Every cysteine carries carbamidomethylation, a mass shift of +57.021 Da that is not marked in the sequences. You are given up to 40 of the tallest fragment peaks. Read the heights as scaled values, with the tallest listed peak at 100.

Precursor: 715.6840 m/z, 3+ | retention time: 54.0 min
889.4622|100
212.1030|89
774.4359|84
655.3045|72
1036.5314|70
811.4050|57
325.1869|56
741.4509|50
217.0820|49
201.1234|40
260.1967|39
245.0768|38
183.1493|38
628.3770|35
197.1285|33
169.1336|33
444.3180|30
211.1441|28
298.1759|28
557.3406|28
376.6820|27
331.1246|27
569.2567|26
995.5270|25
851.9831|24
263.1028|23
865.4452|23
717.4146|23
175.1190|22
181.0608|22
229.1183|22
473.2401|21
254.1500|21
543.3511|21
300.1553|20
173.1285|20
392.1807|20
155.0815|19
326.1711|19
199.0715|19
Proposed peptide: DEPNLSQDPLFDGGTDAILK
Probability correct: 90%
Calculated mass: 2144.0273 Da; Matched intensity: 47%; Cleavages seen: 8 of 19; Observed mass: 2144.030 Da
Assignments:
260.1967,y2
444.3180,y4
717.4146,y7
774.4359,y8
889.4622,y9
1036.5314,y10
245.0768,b2
569.2567,b5
217.0820,a2
300.1553,DAI internal
325.1869,PNL internal
326.1711,DPL internal
331.1246,SQD internal
473.2401,DPLF internal
655.3045,PNLSQD internal
Probably mixed in: NRLPAGSDLALYDIAPVTPGVAADLSHIPTPVSIK (5+), giving y5 543.3511, y7 741.4509, b8 811.4050, b10 995.5270

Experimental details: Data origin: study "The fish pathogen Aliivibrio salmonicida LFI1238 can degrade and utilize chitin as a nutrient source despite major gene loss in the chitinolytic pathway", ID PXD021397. Organism of origin: Aliivibrio salmonicida LFI1238. Conditions of this sample: strain: LFI1238; medium: minimal medium with 1% beta-chitin as sole carbon source; time: mid-exponential phase. The sample was digested using trypsin. Spectra were recorded on Q Exactive using HCD fragmentation.